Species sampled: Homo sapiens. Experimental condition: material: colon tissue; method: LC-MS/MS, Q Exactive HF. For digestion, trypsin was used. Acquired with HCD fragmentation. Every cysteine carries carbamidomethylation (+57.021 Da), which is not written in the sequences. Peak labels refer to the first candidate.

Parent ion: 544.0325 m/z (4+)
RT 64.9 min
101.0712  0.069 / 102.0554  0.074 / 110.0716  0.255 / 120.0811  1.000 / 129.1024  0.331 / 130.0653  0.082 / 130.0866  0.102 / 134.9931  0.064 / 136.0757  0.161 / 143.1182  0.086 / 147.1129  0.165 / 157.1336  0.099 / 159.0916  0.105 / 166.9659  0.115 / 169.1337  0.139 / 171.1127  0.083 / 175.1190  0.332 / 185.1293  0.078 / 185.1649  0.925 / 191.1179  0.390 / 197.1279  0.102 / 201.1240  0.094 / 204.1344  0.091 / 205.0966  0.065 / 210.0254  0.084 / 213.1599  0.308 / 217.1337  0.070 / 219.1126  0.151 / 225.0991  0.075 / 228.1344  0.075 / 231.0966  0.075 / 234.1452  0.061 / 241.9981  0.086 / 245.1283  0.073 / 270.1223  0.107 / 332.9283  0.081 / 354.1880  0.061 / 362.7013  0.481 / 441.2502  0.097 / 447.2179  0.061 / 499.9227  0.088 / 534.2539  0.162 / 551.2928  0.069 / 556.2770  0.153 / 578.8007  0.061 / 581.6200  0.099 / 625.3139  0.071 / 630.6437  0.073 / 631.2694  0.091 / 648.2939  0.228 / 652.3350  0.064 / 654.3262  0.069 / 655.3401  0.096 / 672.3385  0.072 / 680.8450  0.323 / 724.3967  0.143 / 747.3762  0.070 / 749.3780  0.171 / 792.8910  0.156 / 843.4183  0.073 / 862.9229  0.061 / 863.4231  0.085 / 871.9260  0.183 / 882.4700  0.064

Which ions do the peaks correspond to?
  175.1190 y1 +R
  724.3967 y5
  362.7013 y5(2+)
  578.8007 y9(2+)
  652.3350 y10(2+) +F
  680.8450 y11(2+) +G
  749.3780 y12(2+) +H
  499.9227 y12(3+)
  792.8910 y13(2+) +S
  843.4183 y14(2+) +T
  871.9260 y15(2+) +G
  581.6200 y15(3+)
  630.6437 y16(3+) +F
  654.3262 y17(3+) +A
  213.1599 b2 +LV
  354.1880 y5-17(2+)
  672.3385 y11-17(2+)
  862.9229 y15-18(2+)
  863.4231 y15-17(2+)
  185.1649 a2
  143.1182 VA-28 internal
  171.1127 VA internal
  191.1179 AF-28 internal
  205.0966 FG internal
  219.1126 AF internal
  225.0991 SH internal
  101.0712 imm Q
  110.0716 imm H
  120.0811 imm F

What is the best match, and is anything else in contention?
LVAFGTSHGFGLFDHQQRR
P(correct): 99%
Competing matches: none close
Likely also present: VPPFVDLNVNSNEGK, 3+, precursor 543.61. Ions: y1 147.1129, b2 197.1279, y2 204.1344, b4 441.2502, y4 447.2179, y5 534.2539, y6 648.2939, b8 882.4700